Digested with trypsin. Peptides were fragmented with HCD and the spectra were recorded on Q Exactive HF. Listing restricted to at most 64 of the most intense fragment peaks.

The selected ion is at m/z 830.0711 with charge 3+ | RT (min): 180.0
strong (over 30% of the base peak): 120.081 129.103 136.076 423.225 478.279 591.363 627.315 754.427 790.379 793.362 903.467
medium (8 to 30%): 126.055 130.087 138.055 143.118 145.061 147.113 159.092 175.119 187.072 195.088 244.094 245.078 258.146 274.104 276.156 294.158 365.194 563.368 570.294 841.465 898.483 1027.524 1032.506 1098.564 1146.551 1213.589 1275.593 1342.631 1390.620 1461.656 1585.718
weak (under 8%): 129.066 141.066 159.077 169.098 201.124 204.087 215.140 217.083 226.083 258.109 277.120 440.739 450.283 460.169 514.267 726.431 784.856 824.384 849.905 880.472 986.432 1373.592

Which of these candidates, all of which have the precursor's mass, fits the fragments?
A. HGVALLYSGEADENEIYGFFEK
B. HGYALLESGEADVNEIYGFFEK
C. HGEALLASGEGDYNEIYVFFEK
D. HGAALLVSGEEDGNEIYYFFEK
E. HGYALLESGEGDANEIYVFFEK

Selected: A, HGVALLYSGEADENEIYGFFEK. Matched ions (b and y): 28 for A, 14 for B, 5 for C, 5 for D and 5 for E.

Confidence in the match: confident, 99%
Identified fragments:
147.113 → y1
276.156 → y2
423.225 → y3
570.294 → y4
627.315 → y5
790.379 → y6
903.467 → y7
1032.506 → y8
1146.551 → y9
1275.593 → y10
1390.620 → y11
1461.656 → y12
195.088 → b2
294.158 → b3
365.194 → b4
478.279 → b5
591.363 → b6
754.427 → b7
841.465 → b8
898.483 → b9
1027.524 → b10
514.267 → b10++
1098.564 → b11
1213.589 → b12
1342.631 → b13
1585.718 → b15
793.362 → b15++
849.905 → b16++
129.103 → y1-H2O
130.087 → y1-NH3
258.146 → y2-H2O
1373.592 → y11-NH3
880.472 → b9-H2O
440.739 → b9-H2O++
784.856 → b15-NH3++
450.283 → a5
563.368 → a6
726.431 → a7
824.384 → parent-NH3+++
145.061 → int. SG
159.077 → int. GE-CO
187.072 → int. GE
217.083 → int. DE-CO
226.083 → int. EN-H2O
244.094 → int. EN
245.078 → int. DE
258.109 → int. GEA
274.104 → int. SGE
277.120 → int. FE
120.081 → imm F
136.076 → imm Y